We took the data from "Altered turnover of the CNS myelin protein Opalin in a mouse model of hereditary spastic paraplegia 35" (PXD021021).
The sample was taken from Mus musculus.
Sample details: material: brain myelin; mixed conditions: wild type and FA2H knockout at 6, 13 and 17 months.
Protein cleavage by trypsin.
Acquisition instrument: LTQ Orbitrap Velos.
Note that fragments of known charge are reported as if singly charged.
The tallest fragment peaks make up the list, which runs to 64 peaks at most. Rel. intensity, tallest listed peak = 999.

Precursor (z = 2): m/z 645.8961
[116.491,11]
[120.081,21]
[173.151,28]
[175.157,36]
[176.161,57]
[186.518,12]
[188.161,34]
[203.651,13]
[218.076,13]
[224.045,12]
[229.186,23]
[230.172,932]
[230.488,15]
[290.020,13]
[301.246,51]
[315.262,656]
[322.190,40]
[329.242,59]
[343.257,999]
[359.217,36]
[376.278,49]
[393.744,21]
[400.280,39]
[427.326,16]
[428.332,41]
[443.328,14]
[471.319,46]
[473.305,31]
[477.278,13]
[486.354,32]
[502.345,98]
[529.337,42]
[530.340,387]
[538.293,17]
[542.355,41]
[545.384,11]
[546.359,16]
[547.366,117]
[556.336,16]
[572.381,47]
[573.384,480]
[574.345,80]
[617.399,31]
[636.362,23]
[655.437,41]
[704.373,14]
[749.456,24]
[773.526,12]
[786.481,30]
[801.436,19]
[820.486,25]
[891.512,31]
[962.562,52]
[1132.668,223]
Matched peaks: cleaved tag at 230.17, a1 at 301.25, b1 at 329.24, y1 at 376.28, b2 at 400.28, a3 at 443.33, b3 at 471.32, b4 at 542.36, y3 at 636.36, b5 at 655.44, y4 at 749.46, b6 at 786.48, y5 at 820.49, y6 at 891.51, y7 at 962.56
Peptide candidates:
#1 (+229.16)-VAAALMEK(+229.16) - strong
Chemical formula: C52[13C]8H105N11[15N]2O15S
Error: -0.5 ppm
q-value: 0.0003
Observed mass: 1289.778 Da
Stretches of unproven order: none